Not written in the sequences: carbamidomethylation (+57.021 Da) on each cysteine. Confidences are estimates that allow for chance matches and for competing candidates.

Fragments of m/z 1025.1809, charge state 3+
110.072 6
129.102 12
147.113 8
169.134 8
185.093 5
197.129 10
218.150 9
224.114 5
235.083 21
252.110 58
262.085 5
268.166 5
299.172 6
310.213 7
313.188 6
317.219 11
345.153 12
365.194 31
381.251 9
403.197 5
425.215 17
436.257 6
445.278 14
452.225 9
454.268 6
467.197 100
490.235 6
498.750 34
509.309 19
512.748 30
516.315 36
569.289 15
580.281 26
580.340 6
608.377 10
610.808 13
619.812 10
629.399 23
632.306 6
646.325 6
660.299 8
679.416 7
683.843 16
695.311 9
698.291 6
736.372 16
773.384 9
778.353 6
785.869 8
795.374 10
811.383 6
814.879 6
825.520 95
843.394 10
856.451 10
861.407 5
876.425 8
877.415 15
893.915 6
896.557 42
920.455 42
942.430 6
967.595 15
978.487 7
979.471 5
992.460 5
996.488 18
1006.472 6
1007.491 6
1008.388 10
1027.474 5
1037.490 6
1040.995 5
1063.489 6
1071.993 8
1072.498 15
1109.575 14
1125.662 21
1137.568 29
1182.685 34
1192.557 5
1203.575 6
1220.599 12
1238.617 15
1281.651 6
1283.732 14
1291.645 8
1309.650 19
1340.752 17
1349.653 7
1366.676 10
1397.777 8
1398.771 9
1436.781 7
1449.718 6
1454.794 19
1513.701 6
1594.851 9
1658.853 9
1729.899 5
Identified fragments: 110.072 (H immonium); 129.102 (y(1)-H2O); 147.113 (y(1)); 218.150 (y(2)); 262.085 (GM[Oxidation]G internal); 268.166 (APV internal); 299.172 (AQV internal); 310.213 (PVI internal); 313.188 (IAQ internal); 317.219 (y(3)); 381.251 (APVI internal); 445.278 (y(4)); 509.309 (PVIAQ internal); 516.315 (y(5)); 608.377 (PVIAQV internal); 629.399 (y(6)); 825.520 (y(8)); 856.451 (y(20)-H2O++); 896.557 (y(9)); 967.595 (y(10)); 1125.662 (y(12)); 1182.685 (y(13)); 1281.651 (y(28)-H2O++); 1283.732 (y(14)); 1340.752 (y(15)); 1397.777 (y(16)); 1398.771 (y(16) M+1); 1436.781 (y(17)-H2O); 1454.794 (y(17)); 1594.851 (y(19)-CH4SO); 1658.853 (y(19)); 1729.899 (y(20))
Putative peptide: [Acetyl]-NHLSGADM[Oxidation]VFITAGM[Oxidation]GGGTGTGAAPVIAQVAK
Confidence: 90%
Molecular formula: C131H213N37O44S2
Calculated monoisotopic mass: 3072.5009 Da
Mass error: +6.5 ppm
Share of listed intensity explained: 36%
Order not shown by the fragments: N1-T12, G14-M15, T21-G22, P25-V26

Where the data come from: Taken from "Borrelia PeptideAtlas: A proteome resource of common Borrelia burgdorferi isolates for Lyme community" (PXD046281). The specimen is from Borreliella burgdorferi.